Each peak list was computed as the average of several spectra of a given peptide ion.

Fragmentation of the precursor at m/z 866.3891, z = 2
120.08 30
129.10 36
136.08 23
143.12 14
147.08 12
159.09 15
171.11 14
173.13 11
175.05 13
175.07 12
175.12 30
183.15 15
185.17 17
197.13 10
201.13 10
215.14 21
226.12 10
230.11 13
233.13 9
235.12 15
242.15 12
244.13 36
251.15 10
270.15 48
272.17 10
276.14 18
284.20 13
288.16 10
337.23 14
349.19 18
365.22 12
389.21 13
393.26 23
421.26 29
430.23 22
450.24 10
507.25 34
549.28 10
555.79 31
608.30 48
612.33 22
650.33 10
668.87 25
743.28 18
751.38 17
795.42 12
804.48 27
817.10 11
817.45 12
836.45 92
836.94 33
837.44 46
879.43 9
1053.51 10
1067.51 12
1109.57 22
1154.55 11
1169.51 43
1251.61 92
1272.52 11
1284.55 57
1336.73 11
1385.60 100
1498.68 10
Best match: SSITDC[Carbamidomethyl]MIICTGTSSR
Confidence: very high, 99%
PTMs: carbamidomethylation on C6; Monoisotopic mass: 1730.7637 Da; Share of listed intensity explained: 16%; Bonds covered: 8 of 15; Protein match: Ribosomal silencing factor RsfS (rsfS, P0AAT6); Protein positions: 31-46; Organism: Escherichia coli; Residues whose order the peaks leave open: D5-C10
Annotation:
- 175.12: y1
- 349.19: y3
- 450.24: y4
- 507.25: y5
- 608.30: y6
- 175.07: b2
- 288.16: b3
- 389.21: b4
- 270.15: b3-18
- 147.08: a2

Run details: The sample was sourced from Escherichia coli. Precursors were fragmented using HCD.